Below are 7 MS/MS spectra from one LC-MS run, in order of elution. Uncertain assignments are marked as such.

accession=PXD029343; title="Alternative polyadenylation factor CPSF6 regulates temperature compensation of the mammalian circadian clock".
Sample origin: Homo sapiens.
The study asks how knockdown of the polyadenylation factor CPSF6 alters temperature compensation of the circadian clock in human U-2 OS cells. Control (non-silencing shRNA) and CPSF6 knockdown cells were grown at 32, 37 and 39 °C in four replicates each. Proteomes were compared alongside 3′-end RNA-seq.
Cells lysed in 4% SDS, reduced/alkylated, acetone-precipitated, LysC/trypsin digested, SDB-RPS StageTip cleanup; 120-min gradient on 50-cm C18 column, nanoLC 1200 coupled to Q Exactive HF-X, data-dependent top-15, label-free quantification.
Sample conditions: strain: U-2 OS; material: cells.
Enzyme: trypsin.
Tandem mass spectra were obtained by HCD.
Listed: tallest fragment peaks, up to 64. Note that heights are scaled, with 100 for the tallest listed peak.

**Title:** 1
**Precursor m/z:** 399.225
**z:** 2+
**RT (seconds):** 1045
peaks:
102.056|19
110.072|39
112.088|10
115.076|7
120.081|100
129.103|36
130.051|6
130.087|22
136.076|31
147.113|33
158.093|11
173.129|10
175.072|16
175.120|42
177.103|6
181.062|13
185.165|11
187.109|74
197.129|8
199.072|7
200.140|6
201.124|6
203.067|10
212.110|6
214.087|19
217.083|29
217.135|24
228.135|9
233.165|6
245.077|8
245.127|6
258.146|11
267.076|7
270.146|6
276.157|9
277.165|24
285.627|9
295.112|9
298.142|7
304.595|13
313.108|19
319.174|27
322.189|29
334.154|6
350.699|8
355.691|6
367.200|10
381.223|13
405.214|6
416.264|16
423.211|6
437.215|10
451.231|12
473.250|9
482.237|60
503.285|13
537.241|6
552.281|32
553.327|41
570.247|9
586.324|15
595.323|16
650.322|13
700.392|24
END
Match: no reliable match

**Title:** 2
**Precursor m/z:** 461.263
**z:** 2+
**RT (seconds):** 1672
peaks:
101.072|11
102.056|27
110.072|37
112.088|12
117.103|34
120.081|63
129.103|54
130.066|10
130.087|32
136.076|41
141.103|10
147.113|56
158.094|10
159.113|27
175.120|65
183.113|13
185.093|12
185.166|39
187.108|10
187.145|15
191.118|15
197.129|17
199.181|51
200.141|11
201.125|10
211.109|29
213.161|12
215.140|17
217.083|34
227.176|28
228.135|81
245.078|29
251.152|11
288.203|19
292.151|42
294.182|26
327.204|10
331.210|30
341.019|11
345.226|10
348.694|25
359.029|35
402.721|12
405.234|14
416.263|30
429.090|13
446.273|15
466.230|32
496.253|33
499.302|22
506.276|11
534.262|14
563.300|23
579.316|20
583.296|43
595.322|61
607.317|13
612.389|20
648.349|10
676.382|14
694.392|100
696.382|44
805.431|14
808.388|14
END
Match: VQVVGTYR (confidence 65%); alternatively anything else (confidence 35%)
Peak assignments:
* 694.392 = y6
* 228.135 = b2
* 175.120 = y1
* 595.322 = y5
* 136.076 = imm. Y
* 496.253 = y4
* 211.109 = b2-NH3
* 676.382 = y6-H2O
* 805.431 = y7-NH3
* 402.721 = y7-H2O++
* 112.088 = imm. R-NH3
* 101.072 = imm. Q
* 200.141 = a2
* 158.094 = y1-NH3
* 327.204 = b3

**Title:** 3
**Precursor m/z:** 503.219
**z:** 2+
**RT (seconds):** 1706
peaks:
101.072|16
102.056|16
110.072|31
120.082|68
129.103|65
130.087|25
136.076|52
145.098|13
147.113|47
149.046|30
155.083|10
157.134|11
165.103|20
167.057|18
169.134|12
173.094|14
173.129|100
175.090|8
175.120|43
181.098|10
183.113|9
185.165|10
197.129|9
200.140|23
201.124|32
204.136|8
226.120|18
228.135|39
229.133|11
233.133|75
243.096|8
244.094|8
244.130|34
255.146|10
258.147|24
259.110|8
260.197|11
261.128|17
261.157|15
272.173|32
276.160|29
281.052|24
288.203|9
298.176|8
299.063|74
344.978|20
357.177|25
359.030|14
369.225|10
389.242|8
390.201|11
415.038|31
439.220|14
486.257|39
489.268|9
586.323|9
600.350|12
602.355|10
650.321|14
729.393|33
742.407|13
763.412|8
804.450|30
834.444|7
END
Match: no reliable match

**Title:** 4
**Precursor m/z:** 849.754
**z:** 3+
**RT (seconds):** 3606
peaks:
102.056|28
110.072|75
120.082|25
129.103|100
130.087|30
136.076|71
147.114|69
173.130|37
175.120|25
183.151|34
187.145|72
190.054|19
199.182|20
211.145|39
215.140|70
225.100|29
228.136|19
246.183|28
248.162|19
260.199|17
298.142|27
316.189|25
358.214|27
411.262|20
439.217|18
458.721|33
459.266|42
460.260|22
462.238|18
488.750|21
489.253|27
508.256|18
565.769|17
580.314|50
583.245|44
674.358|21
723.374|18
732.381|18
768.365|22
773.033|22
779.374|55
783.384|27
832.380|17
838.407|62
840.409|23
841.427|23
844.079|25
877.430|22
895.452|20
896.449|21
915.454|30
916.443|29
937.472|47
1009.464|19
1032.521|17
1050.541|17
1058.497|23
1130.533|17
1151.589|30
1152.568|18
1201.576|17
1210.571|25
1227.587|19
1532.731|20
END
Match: unassigned

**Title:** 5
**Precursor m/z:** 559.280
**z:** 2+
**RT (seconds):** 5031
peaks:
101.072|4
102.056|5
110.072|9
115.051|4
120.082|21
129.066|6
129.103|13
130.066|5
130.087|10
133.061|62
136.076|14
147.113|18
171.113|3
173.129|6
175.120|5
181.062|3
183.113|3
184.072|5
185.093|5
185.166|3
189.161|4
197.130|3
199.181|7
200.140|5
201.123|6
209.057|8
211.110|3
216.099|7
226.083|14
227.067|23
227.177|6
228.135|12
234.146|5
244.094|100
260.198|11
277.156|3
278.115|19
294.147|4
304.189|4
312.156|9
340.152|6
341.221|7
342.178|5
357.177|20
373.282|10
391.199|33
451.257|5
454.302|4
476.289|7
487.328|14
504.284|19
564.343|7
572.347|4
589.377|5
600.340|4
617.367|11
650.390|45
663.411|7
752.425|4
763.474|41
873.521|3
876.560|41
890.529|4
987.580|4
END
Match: no reliable match

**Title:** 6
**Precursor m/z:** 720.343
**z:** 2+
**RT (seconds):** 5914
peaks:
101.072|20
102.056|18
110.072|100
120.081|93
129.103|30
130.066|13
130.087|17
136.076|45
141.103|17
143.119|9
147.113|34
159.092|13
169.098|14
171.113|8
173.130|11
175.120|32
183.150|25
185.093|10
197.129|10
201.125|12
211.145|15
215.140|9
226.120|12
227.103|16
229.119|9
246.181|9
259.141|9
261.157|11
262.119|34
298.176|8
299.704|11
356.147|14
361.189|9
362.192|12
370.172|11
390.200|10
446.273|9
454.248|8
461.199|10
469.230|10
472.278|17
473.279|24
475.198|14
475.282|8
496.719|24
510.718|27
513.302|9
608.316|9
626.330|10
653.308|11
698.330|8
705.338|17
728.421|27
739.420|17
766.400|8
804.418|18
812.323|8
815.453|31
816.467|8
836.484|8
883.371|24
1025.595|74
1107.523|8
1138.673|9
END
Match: no peptide assigned

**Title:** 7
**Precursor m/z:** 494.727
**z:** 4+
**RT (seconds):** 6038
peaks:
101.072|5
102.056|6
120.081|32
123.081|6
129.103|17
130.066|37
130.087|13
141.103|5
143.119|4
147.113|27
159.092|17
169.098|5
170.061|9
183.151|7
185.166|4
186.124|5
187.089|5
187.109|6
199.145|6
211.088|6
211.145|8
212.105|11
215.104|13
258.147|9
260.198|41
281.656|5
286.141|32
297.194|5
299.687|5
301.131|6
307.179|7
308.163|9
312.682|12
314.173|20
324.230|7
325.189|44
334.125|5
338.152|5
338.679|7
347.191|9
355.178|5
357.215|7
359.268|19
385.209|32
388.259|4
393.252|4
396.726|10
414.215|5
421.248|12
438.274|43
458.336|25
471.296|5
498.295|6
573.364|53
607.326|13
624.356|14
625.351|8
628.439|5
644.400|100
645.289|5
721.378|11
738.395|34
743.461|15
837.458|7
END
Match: unassigned
A peptide near this m/z would explain some peaks: NPILWNVADVVIK (3+, m/z 494.29): y1 147.113, b2 212.105, y2 260.198, b3 325.189, y3 359.268, b4 438.274, y4 458.336, y5 573.364, y6 644.400, b6 738.395, y7 743.461, b7 837.458